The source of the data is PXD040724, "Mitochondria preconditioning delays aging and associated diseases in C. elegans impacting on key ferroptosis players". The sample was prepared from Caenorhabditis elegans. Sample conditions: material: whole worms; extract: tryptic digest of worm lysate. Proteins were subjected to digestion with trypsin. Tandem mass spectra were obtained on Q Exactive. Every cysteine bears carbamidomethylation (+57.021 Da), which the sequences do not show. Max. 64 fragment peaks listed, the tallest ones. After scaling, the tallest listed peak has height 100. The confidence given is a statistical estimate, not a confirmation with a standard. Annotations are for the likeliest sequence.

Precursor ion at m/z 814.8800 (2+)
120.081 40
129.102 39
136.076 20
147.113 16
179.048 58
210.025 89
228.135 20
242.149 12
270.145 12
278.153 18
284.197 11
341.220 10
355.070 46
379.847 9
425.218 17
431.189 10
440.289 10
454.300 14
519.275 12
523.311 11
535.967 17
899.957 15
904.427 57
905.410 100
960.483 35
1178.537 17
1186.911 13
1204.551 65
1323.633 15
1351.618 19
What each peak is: Imm-F = 120.081 | y1-H2O+ = 129.102 | y1+ = 147.113 | y2+ = 278.153 | y3+ = 425.218 | b8+ = 960.483 | b10+ = 1204.551 | b11+ = 1351.618
Proposed peptide: AEREFVIDEDFMK 0.90
Formula: C72H109N17O24S
Bonds covered: 4 of 12
Protein's organism: Caenorhabditis elegans
Measured neutral mass: 1627.745 Da
Stretches of unproven order: A1-D8, E9-D10